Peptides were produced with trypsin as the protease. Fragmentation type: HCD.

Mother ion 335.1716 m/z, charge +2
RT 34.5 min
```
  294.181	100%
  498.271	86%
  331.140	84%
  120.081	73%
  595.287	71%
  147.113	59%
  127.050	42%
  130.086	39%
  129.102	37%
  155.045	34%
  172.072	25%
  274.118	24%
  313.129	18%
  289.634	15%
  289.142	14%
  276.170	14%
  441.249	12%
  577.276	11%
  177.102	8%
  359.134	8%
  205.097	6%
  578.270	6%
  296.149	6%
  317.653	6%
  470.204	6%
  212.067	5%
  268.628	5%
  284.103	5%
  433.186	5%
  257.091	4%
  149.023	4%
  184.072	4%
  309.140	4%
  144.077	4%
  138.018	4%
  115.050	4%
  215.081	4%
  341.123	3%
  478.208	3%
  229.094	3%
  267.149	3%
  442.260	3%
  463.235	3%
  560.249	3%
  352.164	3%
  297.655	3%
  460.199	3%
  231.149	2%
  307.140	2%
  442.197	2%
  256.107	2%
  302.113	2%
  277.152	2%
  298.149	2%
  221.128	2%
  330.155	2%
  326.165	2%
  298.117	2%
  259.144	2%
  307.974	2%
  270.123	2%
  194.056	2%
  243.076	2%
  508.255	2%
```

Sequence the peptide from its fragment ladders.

The neutral mass is 668.329 Da for the 2+ precursor at m/z 335.1716.

With water plus a proton (19.018) as the starting point, the y ladder from the C-terminus reads:
y1 147.113: +128.095 = K
y2 294.181: +147.068 = F
y3 441.249: +147.068 = F
y4 498.271: +57.022 = G
Intact peptide (MH+) less the final y ion: 171.06 = a gap, perhaps G + N

b ions in order from the N-terminus, measured from a proton (1.007):
b2 172.072: +171.065 = a gap, perhaps G + N
b3 229.094: +57.022 = G
Mass difference, last b ion to MH+ minus H2O: 422.23 = a stretch of undetermined residues

So far the sequence reads [gap 171.065]GFFK, with masses in place of the unread parts.

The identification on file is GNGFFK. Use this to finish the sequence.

Gap 171.065 -> GN (171.064)
The whole peptide comes to 668.328 Da, against 668.329 measured.

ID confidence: good
Ion assignments: 120.081 is immonium F; 129.102 is y1-H2O; 130.086 is y1-NH3; 144.077 is a2; 147.113 is y1; 155.045 is b2-NH3; 172.072 is b2; 177.102 is internal-GF-CO; 205.097 is internal-GF; 212.067 is b3-NH3; 229.094 is b3; 276.170 is y2-H2O; 277.152 is y2-NH3; 294.181 is y2; 298.149 is y5-NH3²⁺; 326.165 is prec-H2O²⁺; 352.164 is internal-GFF; 359.134 is b4-NH3; 441.249 is y3; 498.271 is y4; 595.287 is y5-NH3